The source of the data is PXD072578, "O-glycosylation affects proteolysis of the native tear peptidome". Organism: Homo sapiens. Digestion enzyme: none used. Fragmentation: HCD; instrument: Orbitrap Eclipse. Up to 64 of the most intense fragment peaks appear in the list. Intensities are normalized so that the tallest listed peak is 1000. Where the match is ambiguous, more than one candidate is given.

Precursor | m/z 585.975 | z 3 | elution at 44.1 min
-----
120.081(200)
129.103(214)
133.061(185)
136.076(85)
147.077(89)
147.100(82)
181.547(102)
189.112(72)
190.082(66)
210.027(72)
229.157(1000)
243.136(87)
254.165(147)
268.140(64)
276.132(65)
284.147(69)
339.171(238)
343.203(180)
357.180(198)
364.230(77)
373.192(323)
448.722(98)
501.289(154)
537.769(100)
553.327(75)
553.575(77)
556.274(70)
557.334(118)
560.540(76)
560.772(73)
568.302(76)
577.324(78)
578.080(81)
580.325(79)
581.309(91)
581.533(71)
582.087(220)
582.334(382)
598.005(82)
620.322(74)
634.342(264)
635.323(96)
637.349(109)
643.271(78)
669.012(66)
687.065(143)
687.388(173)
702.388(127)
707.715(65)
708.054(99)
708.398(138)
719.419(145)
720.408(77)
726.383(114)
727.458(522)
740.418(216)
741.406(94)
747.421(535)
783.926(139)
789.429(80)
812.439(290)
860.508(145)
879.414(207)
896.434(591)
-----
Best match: RPPPEGLLPRPPGDSGN - 99%
Explained intensity: 33%
Backbone bonds with an ion: 9 of 16
Source protein: Proline-rich protein 4 (PRR4, Q16378)
Position in protein: 48-64
Protein's organism: Homo sapiens
Order not fixed by the main ion series: R1-P2, P3-E5, P9-R10, P11-D14
Matched peaks: y1 133.06 | y2 190.08 | y7 643.27 | y9 896.43 | y9²⁺ 448.72 | b2 254.17 | b5 577.32 | b6 634.34 | b7 747.42 | b8 860.51 | b10²⁺ 557.33 | b14²⁺ 740.42 | b15²⁺ 783.93 | b16²⁺ 812.44 | y9-NH3 879.41 | y12-H2O²⁺ 581.31 | int PRPPGD 620.32